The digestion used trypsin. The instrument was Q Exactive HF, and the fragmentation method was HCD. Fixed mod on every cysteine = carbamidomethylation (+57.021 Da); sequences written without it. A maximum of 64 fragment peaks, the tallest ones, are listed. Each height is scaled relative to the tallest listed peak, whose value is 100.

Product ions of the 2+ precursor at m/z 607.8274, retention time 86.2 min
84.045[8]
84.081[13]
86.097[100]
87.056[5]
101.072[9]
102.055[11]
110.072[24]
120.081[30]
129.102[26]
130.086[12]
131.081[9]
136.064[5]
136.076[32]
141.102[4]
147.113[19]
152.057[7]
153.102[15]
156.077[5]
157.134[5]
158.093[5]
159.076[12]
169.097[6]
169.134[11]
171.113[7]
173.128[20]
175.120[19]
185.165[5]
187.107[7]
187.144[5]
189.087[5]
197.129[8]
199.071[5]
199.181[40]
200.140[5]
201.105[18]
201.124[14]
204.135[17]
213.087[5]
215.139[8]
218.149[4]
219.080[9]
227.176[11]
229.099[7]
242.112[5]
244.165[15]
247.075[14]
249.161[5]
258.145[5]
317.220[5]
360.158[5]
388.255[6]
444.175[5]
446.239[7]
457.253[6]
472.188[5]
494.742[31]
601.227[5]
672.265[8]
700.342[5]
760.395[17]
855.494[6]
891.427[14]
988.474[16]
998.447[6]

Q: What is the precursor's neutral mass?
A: 1213.640 Da. Working: subtract the proton mass 1.00728 from the m/z, then multiply by 2.

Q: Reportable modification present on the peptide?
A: No.

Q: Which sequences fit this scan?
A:
#1 LLPMNEEAIGK - confident, 99%

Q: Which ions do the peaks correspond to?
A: 86.097 imm L/I, 199.181 a(2), 494.742 y(9)++, 129.102 y(1)-H2O, 147.113 y(1), 204.135 y(2), 760.395 y(7), 988.474 y(9), 891.427 y(8), 84.081 imm K-NH3, 130.086 y(1)-NH3, 227.176 b(2), 102.055 imm E, 672.265 int. PMNEEA, 84.045 imm E-H2O, 187.107 y(2)-NH3, 388.255 y(4), 317.220 y(3), 444.175 int. NEEA, 601.227 int. PMNEE, 87.056 imm N, 472.188 int. PMNE

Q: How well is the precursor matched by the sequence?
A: The theoretical m/z is 607.8261, which gives an error of +2.1 ppm.

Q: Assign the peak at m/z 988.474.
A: Ion y(9) is the peak at m/z 988.474: the last 9 residues (PMNEEAIGK), charge 1+.